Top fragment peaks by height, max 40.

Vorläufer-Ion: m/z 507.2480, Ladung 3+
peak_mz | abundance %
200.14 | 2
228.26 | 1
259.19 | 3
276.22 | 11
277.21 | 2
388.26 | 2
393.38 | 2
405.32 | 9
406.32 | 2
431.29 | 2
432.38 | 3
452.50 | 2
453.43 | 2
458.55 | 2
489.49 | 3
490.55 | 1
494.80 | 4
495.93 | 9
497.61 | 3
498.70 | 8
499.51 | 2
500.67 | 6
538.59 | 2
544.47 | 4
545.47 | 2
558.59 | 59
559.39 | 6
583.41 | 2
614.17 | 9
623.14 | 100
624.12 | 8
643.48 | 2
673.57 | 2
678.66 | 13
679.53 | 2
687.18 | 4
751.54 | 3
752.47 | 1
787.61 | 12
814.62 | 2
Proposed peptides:
  FQEPGRPEADFAR (0.99)
Calculated monoisotopic mass: 1518.7215 Da; Precursor error: +0.4 ppm; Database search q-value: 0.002; Observed mass: 1518.722 Da
Peak annotations: 259.19 [b_2-NH3], 276.22 [b_2], 405.32 [b_3], 406.32 [b_3 iso1], 558.59 [y_10++], 614.17 [y_11-H2O++], 623.14 [y_11++], 687.18 [y_12++], 787.61 [y_7-H2O]

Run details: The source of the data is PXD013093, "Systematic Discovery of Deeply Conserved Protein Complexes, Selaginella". The sample under study is from Selaginella moellendorffii. Recorded for this sample: run type: fraction series; material: green tissue; extract: native protein extract, size exclusion chromatography; fraction: SEC fraction 23. Protease: trypsin. Run on Orbitrap Fusion Lumos. Low-resolution MS/MS; allow 0.5 m/z on fragment masses.